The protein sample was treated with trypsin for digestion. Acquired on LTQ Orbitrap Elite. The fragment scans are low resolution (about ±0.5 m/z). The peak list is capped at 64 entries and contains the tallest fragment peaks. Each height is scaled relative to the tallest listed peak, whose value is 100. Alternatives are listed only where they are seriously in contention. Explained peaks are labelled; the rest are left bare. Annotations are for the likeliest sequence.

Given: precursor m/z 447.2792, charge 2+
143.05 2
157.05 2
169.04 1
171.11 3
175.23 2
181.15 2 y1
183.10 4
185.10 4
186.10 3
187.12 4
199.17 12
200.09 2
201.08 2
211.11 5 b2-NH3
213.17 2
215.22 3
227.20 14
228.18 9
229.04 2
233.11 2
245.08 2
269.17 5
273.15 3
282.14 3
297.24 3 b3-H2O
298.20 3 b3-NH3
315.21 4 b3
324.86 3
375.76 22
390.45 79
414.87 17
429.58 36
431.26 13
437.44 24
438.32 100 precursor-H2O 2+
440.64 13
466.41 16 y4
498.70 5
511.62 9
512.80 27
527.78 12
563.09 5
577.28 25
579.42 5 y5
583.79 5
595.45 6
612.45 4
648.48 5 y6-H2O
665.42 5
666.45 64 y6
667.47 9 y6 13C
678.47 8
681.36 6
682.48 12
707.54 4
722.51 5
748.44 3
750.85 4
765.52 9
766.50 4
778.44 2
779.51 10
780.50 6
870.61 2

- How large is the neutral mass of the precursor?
  The value is 892.544 Da, the product of (m/z − 1.00728) and 2.

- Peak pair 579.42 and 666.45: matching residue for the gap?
  The gap comes to 87.03. The residue that fits is serine (S), residue mass 87.03.

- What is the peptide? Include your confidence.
  #1 LNSLTLAR[+6.0201]: 99%

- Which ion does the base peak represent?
  The identity of the m/z 438.32 peak is precursor-H2O 2+: the whole peptide after loss of water.

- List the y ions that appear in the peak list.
  y1, y4, y5 and y6.

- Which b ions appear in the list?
  b3.

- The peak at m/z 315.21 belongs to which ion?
  Assignment for m/z 315.21: b3, i.e. the first 3 residues (LNS), charge 1+.